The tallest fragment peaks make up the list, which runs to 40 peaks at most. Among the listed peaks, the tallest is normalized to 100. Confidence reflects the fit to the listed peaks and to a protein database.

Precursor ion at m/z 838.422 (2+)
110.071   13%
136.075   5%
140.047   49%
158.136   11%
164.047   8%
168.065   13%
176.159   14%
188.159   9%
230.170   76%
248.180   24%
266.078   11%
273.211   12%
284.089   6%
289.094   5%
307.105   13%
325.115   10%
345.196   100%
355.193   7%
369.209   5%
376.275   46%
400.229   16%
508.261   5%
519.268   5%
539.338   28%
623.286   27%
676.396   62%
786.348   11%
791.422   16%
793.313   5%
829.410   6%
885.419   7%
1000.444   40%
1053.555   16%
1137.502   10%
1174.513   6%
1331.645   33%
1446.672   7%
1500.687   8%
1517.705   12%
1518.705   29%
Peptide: [TMT6plex]-N[Deamidated]YDYVDHYK[TMT6plex]
Assignment confidence: 0.99
Could also be: n/a
Elemental formula: C72[13C]8H112N14[15N]2O23; Explained intensity: 64%; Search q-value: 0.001; Protein: Uncharacterized protein (NEMVEDRAFT_v1g238064, A7RGF1); Position in protein: 314-322; Observed mass: 1674.829 Da; Order taken from the database: none
Peak identities: {"376.275": "y1", "539.338": "y2", "676.396": "y3", "791.422": "y4", "1053.555": "y6", "1331.645": "y8", "345.196": "b1", "508.261": "b2", "623.286": "b3", "786.348": "b4", "885.419": "b5", "1000.444": "b6", "1137.502": "b7", "829.410": "precursor-H2O++", "110.071": "H immonium", "136.075": "Y immonium", "230.170": "cleaved tag"}

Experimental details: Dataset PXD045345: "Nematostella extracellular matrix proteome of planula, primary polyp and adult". The material is from Nematostella vectensis. Conditions of this sample: material: decellularized mesoglea (extracellular matrix). Protease for the digest: trypsin. Instrument of acquisition: Q Exactive.